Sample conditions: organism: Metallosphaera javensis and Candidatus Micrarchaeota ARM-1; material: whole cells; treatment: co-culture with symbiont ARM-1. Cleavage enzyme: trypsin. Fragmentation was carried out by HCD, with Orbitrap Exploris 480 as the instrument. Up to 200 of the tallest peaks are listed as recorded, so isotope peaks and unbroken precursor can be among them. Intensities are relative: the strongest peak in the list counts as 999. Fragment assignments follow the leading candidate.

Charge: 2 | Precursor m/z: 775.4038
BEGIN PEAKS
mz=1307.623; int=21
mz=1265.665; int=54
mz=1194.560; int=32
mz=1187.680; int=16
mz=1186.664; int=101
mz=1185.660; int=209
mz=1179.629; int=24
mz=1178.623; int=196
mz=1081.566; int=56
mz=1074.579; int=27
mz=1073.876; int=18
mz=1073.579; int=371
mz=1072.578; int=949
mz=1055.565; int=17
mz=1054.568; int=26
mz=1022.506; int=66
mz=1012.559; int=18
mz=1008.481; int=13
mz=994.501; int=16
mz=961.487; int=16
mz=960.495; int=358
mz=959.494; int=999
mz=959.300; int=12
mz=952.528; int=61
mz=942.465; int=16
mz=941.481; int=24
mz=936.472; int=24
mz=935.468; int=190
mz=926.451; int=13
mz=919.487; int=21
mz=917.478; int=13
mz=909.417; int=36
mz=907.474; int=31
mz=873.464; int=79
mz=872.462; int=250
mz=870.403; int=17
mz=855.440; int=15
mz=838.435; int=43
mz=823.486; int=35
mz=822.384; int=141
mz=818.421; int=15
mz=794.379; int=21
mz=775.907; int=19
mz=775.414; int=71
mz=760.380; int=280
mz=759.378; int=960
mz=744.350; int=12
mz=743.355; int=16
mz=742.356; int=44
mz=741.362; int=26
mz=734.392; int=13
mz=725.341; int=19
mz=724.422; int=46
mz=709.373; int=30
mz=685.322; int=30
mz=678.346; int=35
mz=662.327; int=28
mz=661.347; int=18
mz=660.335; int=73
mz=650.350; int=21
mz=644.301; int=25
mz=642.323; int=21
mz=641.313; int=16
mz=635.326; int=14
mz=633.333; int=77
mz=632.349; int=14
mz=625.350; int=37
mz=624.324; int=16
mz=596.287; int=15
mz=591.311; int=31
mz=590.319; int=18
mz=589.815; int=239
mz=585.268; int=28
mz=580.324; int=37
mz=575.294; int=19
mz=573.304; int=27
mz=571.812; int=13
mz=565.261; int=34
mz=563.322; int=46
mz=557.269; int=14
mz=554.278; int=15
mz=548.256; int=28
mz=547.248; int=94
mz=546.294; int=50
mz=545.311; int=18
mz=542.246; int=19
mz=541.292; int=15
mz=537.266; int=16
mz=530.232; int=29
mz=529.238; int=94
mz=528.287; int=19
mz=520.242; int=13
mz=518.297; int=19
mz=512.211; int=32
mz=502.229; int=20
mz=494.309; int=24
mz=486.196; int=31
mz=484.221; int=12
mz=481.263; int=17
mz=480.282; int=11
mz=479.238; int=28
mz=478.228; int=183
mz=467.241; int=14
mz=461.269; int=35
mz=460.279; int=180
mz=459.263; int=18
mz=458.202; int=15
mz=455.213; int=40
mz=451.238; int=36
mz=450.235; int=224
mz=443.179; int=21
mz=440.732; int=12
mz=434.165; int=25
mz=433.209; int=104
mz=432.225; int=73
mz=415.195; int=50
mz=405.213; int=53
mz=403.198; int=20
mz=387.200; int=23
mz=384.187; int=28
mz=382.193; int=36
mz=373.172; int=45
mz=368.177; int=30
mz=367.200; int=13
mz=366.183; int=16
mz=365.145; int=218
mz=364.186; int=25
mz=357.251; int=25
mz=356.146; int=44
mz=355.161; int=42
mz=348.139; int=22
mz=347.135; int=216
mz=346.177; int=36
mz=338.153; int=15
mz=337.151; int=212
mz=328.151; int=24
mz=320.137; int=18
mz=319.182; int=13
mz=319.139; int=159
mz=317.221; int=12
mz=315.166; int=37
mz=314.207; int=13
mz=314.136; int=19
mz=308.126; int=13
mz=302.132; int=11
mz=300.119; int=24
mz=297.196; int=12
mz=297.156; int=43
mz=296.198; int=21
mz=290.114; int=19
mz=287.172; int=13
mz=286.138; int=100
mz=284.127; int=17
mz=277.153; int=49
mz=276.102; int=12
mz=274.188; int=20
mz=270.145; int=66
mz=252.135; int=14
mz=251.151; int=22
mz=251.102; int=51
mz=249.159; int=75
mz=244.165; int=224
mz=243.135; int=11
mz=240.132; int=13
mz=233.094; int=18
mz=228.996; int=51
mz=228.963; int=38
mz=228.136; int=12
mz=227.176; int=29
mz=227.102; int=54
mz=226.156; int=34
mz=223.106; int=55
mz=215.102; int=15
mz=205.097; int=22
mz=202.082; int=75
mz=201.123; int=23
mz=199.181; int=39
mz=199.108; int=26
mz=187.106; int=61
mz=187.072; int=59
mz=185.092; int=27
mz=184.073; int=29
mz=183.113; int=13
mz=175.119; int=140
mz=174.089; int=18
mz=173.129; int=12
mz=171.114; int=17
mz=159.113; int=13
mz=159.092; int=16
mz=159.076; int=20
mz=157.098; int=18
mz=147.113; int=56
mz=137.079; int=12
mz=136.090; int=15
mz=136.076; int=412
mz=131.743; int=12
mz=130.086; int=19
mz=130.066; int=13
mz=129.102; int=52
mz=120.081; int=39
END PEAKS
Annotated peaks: 136.076 Imm-Y, 137.079 Imm-Y iso1, 157.098 internal PS-CO, 159.092 Imm-W, 173.129 internal IS-CO, 174.089 a(3)+, 175.119 y(1)+, 183.113 internal IS-H2O, 184.073 b(3)-H2O+, 185.092 internal PS, 199.181 internal II-CO, 201.123 internal IS, 202.082 b(3)+, 223.106 internal SY-CO, 227.176 internal II, 233.094 internal SY-H2O, 249.159 internal YI-CO, 251.102 internal SY, 274.188 y(2)+, 277.153 internal YI, 290.114 internal GSY-H2O, 296.198 internal IIS-H2O, 300.119 internal PSD, 308.126 internal GSY, 314.207 internal IIS, 337.151 a(4)+, 338.153 a(4)+ iso1, 346.177 internal SYI-H2O, 347.135 b(4)-H2O+, 348.139 b(4)-H2O+ iso1, 364.186 internal SYI, 365.145 b(4)+, 450.235 a(5)+, 451.238 a(5)+ iso1, 478.228 b(5)+, 486.196 internal PSDW, 563.322 a(6)+, 573.304 b(6)-H2O+, 575.294 y(4)+, 585.268 internal PSDWV, 591.311 b(6)+, 650.350 a(7)+, 660.335 b(7)-H2O+, 662.327 y(5)+, 678.346 b(7)+, 709.373 y(12)-H2O++, 741.362 y(6)-H2O+, 742.356 y(6)-NH3+, 743.355 y(6)-NH3+ iso1, 759.378 y(6)+, 760.380 y(6)+ iso1, 855.440 y(7)-NH3+, 872.462 y(7)+, 873.464 y(7)+ iso1, 941.481 y(8)-H2O+, 942.465 y(8)-NH3+, 959.494 y(8)+, 960.495 y(8)+ iso1, 1054.568 y(9)-H2O+, 1055.565 y(9)-H2O+ iso1, 1072.578 y(9)+, 1073.579 y(9)+ iso1, 1074.579 y(9)+ iso2, 1185.660 y(10)+, 1186.664 y(10)+ iso1
First choice: GGSYIISLPSDWVR
Est. probability: 99%
Also possible: n/a
Modifications: none; Precursor error: -0.4 ppm; Share of listed intensity explained: 60%; Backbone bonds with an ion: 10 of 13; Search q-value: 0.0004; Measured neutral mass: 1548.793 Da; Order not fixed by the main ion series: G1-S3, D11-W12